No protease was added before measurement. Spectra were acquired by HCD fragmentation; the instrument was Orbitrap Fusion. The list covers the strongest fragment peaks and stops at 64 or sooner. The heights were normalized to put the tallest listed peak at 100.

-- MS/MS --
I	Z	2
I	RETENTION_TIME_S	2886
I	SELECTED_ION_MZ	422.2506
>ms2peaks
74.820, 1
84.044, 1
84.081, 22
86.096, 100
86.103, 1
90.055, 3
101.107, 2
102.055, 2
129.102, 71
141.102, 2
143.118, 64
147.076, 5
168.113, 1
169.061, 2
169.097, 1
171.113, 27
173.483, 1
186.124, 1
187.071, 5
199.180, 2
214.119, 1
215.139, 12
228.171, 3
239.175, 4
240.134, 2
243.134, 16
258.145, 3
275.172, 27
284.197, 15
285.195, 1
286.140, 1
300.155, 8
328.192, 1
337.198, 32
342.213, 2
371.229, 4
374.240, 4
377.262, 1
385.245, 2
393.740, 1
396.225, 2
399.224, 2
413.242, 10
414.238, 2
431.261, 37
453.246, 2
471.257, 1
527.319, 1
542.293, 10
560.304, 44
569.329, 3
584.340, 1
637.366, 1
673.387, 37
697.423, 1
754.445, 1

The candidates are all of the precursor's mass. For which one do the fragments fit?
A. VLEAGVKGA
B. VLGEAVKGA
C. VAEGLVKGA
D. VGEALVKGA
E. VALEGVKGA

E - VALEGVKGA.

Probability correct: 0.99
Fragment assignments: imm. L/I 86.096, a2 143.118, y6 560.304, y5 431.261, y7 673.387, y7^2 337.198, b2 171.113, y3 275.172, imm. K-NH3 84.081, LE internal 243.134, b3 284.197, LE-CO internal 215.139, y6-H2O 542.293, b4 413.242, LEG internal 300.155, y2 147.076, EG internal 187.071, y4 374.240, VK internal 228.171, b6 569.329, y1 90.055, y3-NH3 258.145, y5-NH3 414.238, a4 385.245, LEGV internal 399.224, GVKG internal 342.213, imm. E 102.055, EG-H2O internal 169.061, imm. K 101.107, b7 697.423, EGV internal 286.140, y7-H2O^2 328.192, GVK internal 285.195, b8 754.445, KG internal 186.124, imm. E-H2O 84.044